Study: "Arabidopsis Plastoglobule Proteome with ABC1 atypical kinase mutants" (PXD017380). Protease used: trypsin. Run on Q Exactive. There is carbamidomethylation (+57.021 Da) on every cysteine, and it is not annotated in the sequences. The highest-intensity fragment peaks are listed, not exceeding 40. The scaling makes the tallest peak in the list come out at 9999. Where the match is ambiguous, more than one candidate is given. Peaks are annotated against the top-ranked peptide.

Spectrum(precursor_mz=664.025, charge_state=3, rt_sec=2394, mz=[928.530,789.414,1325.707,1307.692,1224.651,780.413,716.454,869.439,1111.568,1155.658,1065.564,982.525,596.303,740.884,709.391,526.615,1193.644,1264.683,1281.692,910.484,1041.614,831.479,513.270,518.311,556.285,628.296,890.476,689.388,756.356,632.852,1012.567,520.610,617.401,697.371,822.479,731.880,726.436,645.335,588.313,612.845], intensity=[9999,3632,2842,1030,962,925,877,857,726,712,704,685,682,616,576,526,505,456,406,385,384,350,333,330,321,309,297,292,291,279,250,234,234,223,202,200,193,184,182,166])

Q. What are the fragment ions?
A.
596.303 y5
709.391 y6 +L
822.479 y7 +L
1065.564 y9 +DQ
1193.644 y10 +K
1264.683 y11 +A
632.852 y11^2
697.371 y12^2 +E
740.884 y13^2 +S
789.414 y14^2 +P
910.484 y16^2 +EL
1281.692 b12
731.880 y13-H2O^2
780.413 y14-H2O^2
513.270 PSEAK internal
628.296 PSEAKD internal

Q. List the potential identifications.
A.
#1 GLELPSEAKDQLLELTPH	0.99

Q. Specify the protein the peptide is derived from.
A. Adenylosuccinate lyase (At4g18440, Q8RY94), residues 498 to 515 (shared; other genes: 2).

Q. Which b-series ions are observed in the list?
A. b12.